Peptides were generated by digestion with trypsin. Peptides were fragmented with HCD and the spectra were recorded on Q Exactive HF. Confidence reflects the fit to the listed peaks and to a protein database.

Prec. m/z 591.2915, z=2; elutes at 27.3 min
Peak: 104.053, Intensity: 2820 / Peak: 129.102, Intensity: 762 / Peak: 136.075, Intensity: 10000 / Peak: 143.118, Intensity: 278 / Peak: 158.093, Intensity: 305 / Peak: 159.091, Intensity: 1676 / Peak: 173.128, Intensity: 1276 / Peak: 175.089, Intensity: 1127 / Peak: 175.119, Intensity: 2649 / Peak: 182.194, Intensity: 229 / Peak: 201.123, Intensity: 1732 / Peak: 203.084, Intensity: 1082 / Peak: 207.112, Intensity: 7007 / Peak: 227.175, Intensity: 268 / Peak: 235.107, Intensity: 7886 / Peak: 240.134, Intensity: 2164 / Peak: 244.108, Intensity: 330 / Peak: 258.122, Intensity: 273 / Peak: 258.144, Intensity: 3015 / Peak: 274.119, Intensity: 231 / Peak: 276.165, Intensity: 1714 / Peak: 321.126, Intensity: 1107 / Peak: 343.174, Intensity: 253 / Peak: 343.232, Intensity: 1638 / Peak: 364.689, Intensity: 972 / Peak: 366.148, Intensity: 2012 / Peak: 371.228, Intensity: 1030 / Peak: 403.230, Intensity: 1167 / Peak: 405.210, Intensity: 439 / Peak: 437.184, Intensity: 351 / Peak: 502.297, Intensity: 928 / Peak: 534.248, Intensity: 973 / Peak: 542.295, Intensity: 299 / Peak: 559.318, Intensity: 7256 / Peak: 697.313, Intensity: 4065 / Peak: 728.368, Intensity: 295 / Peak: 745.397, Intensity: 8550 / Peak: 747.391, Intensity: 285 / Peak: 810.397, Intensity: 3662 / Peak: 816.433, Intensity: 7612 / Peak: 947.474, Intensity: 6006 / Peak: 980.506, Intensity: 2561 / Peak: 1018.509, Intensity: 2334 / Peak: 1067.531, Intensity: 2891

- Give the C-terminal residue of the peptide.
  Arginine, i.e. R.

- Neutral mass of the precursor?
  It is 1180.568 Da, since (m/z − 1.00728) × 2 gives that value.

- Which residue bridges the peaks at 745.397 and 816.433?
  The residue matching the gap of 71.036 is alanine (A), residue mass 71.037.

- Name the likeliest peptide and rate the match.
  YAMAWGVVER, probability 0.99

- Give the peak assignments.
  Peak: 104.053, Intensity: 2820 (Imm-M) / Peak: 129.102, Intensity: 762 (?) / Peak: 136.075, Intensity: 10000 (Imm-Y) / Peak: 143.118, Intensity: 278 (?) / Peak: 158.093, Intensity: 305 (y1-NH3) / Peak: 159.091, Intensity: 1676 (Imm-W) / Peak: 173.128, Intensity: 1276 (?) / Peak: 175.089, Intensity: 1127 (AM-CO internal) / Peak: 175.119, Intensity: 2649 (y1) / Peak: 182.194, Intensity: 229 (?) / Peak: 201.123, Intensity: 1732 (?) / Peak: 203.084, Intensity: 1082 (AM internal) / Peak: 207.112, Intensity: 7007 (a2) / Peak: 227.175, Intensity: 268 (?) / Peak: 235.107, Intensity: 7886 (b2) / Peak: 240.134, Intensity: 2164 (?) / Peak: 244.108, Intensity: 330 (WG internal) / Peak: 258.122, Intensity: 273 (AW internal) / Peak: 258.144, Intensity: 3015 (?) / Peak: 274.119, Intensity: 231 (AMA internal) / Peak: 276.165, Intensity: 1714 (?) / Peak: 321.126, Intensity: 1107 (?) / Peak: 343.174, Intensity: 253 (WGV internal) / Peak: 343.232, Intensity: 1638 (?) / Peak: 364.689, Intensity: 972 (y6-NH3(2+)) / Peak: 366.148, Intensity: 2012 (b3) / Peak: 371.228, Intensity: 1030 (?) / Peak: 403.230, Intensity: 1167 (y3) / Peak: 405.210, Intensity: 439 (?) / Peak: 437.184, Intensity: 351 (b4) / Peak: 502.297, Intensity: 928 (y4) / Peak: 534.248, Intensity: 973 (?) / Peak: 542.295, Intensity: 299 (y5-NH3) / Peak: 559.318, Intensity: 7256 (y5) / Peak: 697.313, Intensity: 4065 (?) / Peak: 728.368, Intensity: 295 (y6-NH3) / Peak: 745.397, Intensity: 8550 (y6) / Peak: 747.391, Intensity: 285 (?) / Peak: 810.397, Intensity: 3662 (?) / Peak: 816.433, Intensity: 7612 (y7) / Peak: 947.474, Intensity: 6006 (y8) / Peak: 980.506, Intensity: 2561 (?) / Peak: 1018.509, Intensity: 2334 (y9) / Peak: 1067.531, Intensity: 2891 (?)